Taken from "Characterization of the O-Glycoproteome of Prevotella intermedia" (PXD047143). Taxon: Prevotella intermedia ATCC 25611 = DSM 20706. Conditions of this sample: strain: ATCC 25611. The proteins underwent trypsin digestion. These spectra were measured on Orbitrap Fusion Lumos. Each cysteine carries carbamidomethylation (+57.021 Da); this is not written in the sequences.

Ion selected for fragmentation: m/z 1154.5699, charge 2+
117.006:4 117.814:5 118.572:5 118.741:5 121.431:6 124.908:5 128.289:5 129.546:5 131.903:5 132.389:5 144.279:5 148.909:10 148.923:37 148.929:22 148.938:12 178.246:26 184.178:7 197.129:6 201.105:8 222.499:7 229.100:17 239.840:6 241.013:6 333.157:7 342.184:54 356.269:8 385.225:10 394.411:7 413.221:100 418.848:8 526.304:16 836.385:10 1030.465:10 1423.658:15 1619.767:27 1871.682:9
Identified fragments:
m/z 836.385: y8
m/z 1423.658: y13
m/z 1619.767: y15 +PV
m/z 229.100: b2 +(+26)-MA
m/z 342.184: b3 +L
m/z 413.221: b4 +A
m/z 526.304: b5 +L
m/z 201.105: a2
m/z 385.225: a4
m/z 197.129: internal PV
Peptide call: (+26)-MALALYPVSMQQIMDIADSGK
Confidence in the match: low
Alternatives: n/a